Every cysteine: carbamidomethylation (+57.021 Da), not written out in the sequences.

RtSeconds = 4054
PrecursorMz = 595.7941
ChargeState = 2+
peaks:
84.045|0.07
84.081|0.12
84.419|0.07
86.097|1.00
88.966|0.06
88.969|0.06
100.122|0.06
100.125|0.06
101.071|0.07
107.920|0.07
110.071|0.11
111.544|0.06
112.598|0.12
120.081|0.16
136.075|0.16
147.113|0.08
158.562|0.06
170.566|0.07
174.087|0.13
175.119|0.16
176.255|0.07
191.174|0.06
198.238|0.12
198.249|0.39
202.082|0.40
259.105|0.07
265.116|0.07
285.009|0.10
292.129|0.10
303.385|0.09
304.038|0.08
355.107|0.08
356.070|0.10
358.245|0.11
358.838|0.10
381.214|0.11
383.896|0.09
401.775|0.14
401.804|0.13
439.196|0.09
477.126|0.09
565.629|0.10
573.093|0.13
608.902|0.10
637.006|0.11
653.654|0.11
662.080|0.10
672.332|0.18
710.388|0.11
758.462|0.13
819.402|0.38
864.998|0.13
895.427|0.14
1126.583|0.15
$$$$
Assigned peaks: 147.113 y1 +K | 381.214 y3 +FS | 672.332 y6 +SGF | 819.402 y7 +F | 202.082 b2 +NS | 259.105 b3 +G | 174.087 a2 | 292.129 int FSG | 439.196 int FSGF | 84.081 Imm-K-NH3 | 86.097 Imm-L/I | 120.081 Imm-F
Peptide: NSGIFSGFFSK
Est. probability: 0.99
Modifications: none; Elemental formula: C56H79N13O16; Calculated mass: 1189.5768 Da; Intensity explained: 39%; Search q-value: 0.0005; Protein's organism: Schistosoma mansoni; Neutral mass: 1189.574 Da

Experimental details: Origin (species): Schistosoma mansoni. Recorded for this sample: material: esophageal fragment of adult worm; time: adult, 45 days after mouse infection. The digesting enzyme was trypsin. Source instrument: Q Exactive HF.